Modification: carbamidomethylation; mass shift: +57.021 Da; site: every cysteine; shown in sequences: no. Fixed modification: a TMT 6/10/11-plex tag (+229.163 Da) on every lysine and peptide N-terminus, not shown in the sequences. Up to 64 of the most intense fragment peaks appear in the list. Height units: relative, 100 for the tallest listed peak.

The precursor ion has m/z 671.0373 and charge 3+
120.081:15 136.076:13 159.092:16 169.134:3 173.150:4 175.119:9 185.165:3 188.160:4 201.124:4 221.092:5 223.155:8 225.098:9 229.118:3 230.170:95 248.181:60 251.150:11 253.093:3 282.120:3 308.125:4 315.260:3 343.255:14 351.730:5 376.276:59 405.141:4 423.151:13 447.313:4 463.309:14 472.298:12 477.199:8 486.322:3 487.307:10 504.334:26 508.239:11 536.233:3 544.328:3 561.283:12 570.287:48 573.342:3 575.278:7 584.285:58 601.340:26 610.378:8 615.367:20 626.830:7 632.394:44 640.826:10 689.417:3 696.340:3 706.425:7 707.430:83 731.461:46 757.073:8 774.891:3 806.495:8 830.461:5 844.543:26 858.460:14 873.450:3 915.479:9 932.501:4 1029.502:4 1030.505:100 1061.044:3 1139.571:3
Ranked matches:
- LEEAWGDHLVQQK (confidence 99%)
Mods: only the fixed ones
Elemental formula: C85[13C]8H145N21[15N]2O26
Monoisotopic mass: 2010.0940 Da
Intensity explained: 61%
Source protein: Intraflagellar transport protein 172 homolog (IFT172, Q9UG01)
Organism: Homo sapiens
Peak annotations: imm(W) at 159.092, int. HL-28 at 223.155, int. DH-28 at 225.098, intact tag at 230.170, int. HL at 251.150, int. DH at 253.093, a1 at 315.260, b1 at 343.255, y1 at 376.276, b2 at 472.298, y2-18 at 486.322, y2-17 at 487.307, y2 at 504.334, a3 at 573.342, b8-18(2+) at 575.278, b8(2+) at 584.285, b3 at 601.340, y3-17 at 615.367, y3 at 632.394, b9(2+) at 640.826, y4 at 731.461, a5 at 830.461, y5 at 844.543, b5 at 858.460, b6 at 915.479, b7 at 1030.505

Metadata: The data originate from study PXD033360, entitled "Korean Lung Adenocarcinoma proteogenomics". Sample organism: Homo sapiens. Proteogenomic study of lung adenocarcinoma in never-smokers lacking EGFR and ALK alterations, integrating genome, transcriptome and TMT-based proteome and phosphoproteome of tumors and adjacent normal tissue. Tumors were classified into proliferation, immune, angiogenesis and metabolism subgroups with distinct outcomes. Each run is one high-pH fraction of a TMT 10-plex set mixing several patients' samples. Recorded for this sample: material: lung tissue; clinical group: never-smoker lung adenocarcinoma without EGFR or ALK alteration; extract: tryptic peptides, high-pH reversed-phase fraction, global proteome; fraction: 13. Protease: trypsin. Mass spectrometer: Q Exactive. Fragmentation method: HCD.